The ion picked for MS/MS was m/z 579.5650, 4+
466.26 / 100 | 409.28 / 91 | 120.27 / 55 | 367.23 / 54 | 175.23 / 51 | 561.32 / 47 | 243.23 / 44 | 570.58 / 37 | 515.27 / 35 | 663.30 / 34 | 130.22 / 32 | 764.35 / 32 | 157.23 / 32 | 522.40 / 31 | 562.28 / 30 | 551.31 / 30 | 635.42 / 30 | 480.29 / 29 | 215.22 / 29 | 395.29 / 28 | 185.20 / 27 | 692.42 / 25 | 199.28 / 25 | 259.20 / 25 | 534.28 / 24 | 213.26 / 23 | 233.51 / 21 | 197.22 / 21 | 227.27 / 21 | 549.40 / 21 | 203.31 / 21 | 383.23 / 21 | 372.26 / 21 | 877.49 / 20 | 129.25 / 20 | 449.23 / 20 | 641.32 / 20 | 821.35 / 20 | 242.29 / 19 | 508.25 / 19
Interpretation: TTNTH(+57.02)TLQIEEILELLPHR (confidence 0.55); alternatively TTNTHTLQIEE(+57.02)ILELLPHR (confidence 0.10); alternatively TTNTHTLQIE(+57.02)EILELLPHR (confidence 0.05)
Measured neutral mass: 2314.231 Da
Labelled peaks (first sequence): {"175.23": "y_1", "185.20": "b_2-H2O", "409.28": "y_3", "522.40": "y_4", "534.28": "b_9²⁺", "635.42": "y_5", "663.30": "b_11²⁺", "764.35": "y_6", "877.49": "y_7"}

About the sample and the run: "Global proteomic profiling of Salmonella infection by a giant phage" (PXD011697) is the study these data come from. The sample originates from Salmonella phage SPN3US. Recorded for this sample: material: cells; medium: M9CA medium with glucose. Cleavage enzyme: trypsin. Data acquired on Orbitrap Fusion Lumos. The fragment scans are low resolution (about ±0.5 m/z).